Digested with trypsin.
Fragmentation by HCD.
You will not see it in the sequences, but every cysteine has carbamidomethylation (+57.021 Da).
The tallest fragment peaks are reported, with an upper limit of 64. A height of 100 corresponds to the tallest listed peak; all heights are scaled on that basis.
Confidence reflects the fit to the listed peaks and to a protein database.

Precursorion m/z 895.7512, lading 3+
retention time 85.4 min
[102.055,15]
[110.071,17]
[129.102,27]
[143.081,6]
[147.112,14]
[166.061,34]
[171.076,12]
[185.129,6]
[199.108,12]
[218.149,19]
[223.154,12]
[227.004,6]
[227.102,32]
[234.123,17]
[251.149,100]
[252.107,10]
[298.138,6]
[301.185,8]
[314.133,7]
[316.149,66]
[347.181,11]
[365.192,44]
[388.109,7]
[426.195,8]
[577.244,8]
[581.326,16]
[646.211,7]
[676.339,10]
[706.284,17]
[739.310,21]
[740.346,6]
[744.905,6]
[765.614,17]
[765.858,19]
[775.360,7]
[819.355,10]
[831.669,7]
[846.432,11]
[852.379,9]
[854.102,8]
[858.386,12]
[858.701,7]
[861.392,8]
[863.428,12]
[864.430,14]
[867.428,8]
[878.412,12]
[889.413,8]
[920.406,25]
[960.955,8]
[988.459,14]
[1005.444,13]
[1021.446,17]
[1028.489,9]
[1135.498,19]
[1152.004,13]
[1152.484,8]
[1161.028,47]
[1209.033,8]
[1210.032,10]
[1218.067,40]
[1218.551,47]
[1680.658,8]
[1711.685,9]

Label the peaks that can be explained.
{"y1 +K": 147.112, "y2 +A": 218.149, "y5 +DED": 577.244, "y6 +E": 706.284, "y7 +I": 819.355, "y8 +T": 920.406, "y9 +T": 1021.446, "y10 +N": 1135.498, "y16": 1711.685, "y19++ +GIK": 1005.444, "y22++ +PVD": 1161.028, "y23++ +N": 1218.067, "b2 +IH": 251.149, "b3 +N": 365.192, "b6 +PVD": 676.339, "b8 +GI": 846.432, "b14++": 740.346, "y1-H2O": 129.102, "y3-NH3": 316.149, "y14-H2O++": 739.310, "y22-H2O++": 1152.004, "y23-H2O++": 1209.033, "b3-H2O": 347.181, "a2": 223.154, "internal HN": 252.107, "internal NPVD": 426.195, "imm(E)": 102.055, "imm(H)": 110.071}

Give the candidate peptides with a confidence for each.
- IHNPVDGIKESSDSANTTIEDEDAK [0.99]

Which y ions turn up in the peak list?
y1, y2, y5, y6, y7, y8, y9, y10, y16, y19, y22 and y23.

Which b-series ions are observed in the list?
b2, b3, b6, b8 and b14.

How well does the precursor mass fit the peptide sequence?
The computed m/z is 895.7544; the error is therefore -3.6 ppm.